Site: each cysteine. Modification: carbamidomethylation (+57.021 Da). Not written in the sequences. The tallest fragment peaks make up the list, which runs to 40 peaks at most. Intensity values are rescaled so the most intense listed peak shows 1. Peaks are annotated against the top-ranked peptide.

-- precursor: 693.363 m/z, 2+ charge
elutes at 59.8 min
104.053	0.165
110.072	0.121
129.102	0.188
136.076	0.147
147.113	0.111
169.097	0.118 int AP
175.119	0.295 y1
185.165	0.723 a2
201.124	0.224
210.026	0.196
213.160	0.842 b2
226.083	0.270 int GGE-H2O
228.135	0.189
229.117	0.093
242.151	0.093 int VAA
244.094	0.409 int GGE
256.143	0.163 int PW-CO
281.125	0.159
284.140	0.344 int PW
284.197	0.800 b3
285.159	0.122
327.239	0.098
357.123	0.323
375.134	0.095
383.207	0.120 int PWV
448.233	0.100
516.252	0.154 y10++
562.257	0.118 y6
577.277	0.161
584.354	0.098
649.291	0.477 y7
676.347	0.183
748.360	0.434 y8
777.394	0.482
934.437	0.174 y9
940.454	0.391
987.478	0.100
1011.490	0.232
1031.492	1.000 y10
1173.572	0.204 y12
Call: LVAAPWVSSGGGER (confidence 99%)
Elemental formula: C61H96N18O19; Cleavages seen: 8 of 13; Organism: Toxoplasma gondii; Order not fixed by the main ion series: L1-V2, S9-E13

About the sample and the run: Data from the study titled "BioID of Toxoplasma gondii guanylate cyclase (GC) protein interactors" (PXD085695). The origin of the sample is Toxoplasma gondii RH. The sample: strain: RH; material: tachyzoites (purified from human foreskin fibroblasts); treatment: biotin 160 µM; time: 18 h; medium: D10 medium on human foreskin fibroblasts; extract: streptavidin pull-down of biotinylated proteins, on-bead trypsin digest. Digestion: trypsin. Instrument for these spectra: Q Exactive.